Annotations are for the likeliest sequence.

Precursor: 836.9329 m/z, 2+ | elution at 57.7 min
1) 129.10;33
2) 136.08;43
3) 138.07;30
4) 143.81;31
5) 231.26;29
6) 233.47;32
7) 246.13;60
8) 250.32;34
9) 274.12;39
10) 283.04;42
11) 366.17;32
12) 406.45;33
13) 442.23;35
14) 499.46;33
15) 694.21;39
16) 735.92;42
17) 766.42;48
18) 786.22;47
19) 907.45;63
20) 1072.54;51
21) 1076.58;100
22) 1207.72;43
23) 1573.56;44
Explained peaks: [(766.42, "y6"), (1076.58, "y9"), (274.12, "b2"), (907.45, "b8"), (129.10, "y1-H2O"), (246.13, "a2"), (136.08, "imm(Y)")]
Rank 1: C[Carbamidomethyl]LVSHPVNPPYYVK, toss-up
Measured neutral mass: 1671.851 Da

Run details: The sample was sourced from Sparus aurata. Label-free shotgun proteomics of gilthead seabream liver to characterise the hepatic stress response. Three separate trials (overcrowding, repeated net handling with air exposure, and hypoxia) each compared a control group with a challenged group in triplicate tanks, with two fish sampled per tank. Sample details: material: liver; trial: net handling; time: 45 days. The proteins were cleaved with trypsin. The instrument in this experiment was Q Exactive.